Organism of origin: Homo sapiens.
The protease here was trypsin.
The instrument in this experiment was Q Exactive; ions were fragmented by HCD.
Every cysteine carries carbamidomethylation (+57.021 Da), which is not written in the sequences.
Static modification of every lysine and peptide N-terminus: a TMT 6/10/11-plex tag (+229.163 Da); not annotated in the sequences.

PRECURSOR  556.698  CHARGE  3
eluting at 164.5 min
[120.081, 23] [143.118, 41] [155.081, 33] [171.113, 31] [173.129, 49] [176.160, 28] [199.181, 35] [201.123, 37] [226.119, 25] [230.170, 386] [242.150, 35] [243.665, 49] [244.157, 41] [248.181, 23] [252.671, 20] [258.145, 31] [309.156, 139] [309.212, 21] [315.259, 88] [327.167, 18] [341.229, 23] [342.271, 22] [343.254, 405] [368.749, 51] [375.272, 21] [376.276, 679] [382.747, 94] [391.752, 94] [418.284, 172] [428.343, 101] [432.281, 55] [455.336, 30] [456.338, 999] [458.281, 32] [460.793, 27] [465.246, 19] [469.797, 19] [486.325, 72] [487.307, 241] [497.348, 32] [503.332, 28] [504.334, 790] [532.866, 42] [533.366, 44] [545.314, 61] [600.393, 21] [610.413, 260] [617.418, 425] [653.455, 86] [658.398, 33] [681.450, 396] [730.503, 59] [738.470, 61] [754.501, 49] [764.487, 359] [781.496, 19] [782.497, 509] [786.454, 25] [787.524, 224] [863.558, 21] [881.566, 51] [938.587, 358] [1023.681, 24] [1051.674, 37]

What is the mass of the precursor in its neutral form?
The value is 1667.072 Da, the product of (m/z − 1.00728) and 3.

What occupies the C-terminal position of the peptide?
K, lysine.

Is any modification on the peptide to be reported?
No, nothing to report.

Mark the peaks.
376.276,y1 +K
504.334,y2 +Q
252.671,y2²⁺
617.418,y3 +L
309.212,y3²⁺
730.503,y4 +L
787.524,y5 +G
343.254,b1 +L
456.338,b2 +I
610.413,b4 +PG
681.450,b5 +A
782.497,b6 +T
881.566,b7 +V
938.587,b8 +G
1051.674,b9 +L
486.325,y2-H2O
487.307,y2-NH3
244.157,y2-NH3²⁺
600.393,y3-NH3
764.487,b6-H2O
863.558,b7-H2O
315.259,a1
428.343,a2
653.455,a5
754.501,a6
1023.681,a9
143.118,GL-CO internal
155.081,PG internal
171.113,GL internal
173.129,TV-CO internal
201.123,TV internal
226.119,PGA internal
242.150,LQ internal
258.145,TVG internal
327.167,PGAT internal
230.170,tag ion

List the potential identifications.
LIPGATVGLLQK (very high)

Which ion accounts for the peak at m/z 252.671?
Peak at m/z 252.671, assigned y2²⁺: the last 2 residues (QK), charge 2+.

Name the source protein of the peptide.
Integrin beta-6 (ITGB6, P18564), residues 344 to 355.

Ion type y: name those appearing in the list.
y1, y2, y3, y4 and y5.

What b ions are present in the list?
b1, b2, b4, b5, b6, b7, b8 and b9.